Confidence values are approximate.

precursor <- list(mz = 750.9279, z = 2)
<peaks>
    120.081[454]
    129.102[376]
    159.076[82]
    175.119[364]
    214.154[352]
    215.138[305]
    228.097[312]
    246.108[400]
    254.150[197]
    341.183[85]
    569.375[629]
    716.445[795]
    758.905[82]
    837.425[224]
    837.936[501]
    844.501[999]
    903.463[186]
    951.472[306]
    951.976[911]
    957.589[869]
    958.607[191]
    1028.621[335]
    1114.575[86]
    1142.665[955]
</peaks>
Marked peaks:
- imm(F), 120.081
- b2, 159.076
- y1, 175.119
- b3-H2O, 228.097
- b3, 246.108
- b4-H2O, 341.183
- y5, 569.375
- y6, 716.445
- y7, 844.501
- y8, 957.589
- y9, 1028.621
- y10, 1142.665
Assignment: SASINALQFPILAR
Chance of being right: 99%
Modified residues: none
Chemical formula: C68H113N19O19
Monoisotopic mass: 1499.8460 Da
Precursor mass error: -3.2 ppm
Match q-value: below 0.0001
Species: Pseudomonas putida
Neutral mass: 1499.841 Da
Stretches of unproven order: S1-A2, P10-A13

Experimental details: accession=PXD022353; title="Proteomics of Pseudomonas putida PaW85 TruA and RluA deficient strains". organism=Pseudomonas putida KT2440. The sample: strain: PaW85 (KT2440 isogenic); material: whole cells; genotype: rluA deletion; medium: M9 glucose + casamino acids; time: mid-log phase. Proteolysis: trypsin. The mass spectrometer used for acquisition was LTQ Orbitrap XL.